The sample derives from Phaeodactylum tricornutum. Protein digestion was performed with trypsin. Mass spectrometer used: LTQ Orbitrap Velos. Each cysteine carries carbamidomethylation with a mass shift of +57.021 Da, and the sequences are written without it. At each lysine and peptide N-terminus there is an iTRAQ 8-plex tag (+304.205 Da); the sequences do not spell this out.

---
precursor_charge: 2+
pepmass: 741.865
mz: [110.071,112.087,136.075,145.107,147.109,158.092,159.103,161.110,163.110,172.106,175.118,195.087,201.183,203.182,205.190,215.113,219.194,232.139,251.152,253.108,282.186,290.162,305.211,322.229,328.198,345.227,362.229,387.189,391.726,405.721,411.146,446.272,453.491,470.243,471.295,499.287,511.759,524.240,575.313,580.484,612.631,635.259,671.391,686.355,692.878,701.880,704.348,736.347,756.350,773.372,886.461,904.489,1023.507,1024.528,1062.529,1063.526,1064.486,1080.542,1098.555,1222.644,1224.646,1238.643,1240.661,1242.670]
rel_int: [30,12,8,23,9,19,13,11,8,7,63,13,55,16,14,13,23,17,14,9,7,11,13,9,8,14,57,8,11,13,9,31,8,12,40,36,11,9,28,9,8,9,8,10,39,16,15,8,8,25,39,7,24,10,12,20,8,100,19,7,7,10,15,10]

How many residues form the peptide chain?
Peptide length = 10 residues.

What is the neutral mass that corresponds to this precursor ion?
It comes to 1481.715 Da, via (m/z − 1.00728) × 2.

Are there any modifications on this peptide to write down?
Yes, report phosphorylation on S4.

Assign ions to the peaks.
175.118: y1; 232.139: y2; 345.227: y3; 446.272: y4; 575.313: y5; 704.348: y6; 362.229: b1; 499.287: b2; 158.092: y1-NH3; 215.113: y2-NH3; 328.198: y3-NH3; 686.355: y6-H2O; 773.372: y7-H3PO4; 387.189: y7-H3PO4²⁺; 886.461: y8-H3PO4; 1023.507: y9-H3PO4; 405.721: b5-H3PO4²⁺; 470.243: b6-H3PO4²⁺; 471.295: a2; 692.878: p-H3PO4²⁺; 110.071: Imm-H; 112.087: Imm-R-NH3; 305.211: cleaved tag

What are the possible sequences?
GHLS(+79.97)EETLGR, almost certain, 99%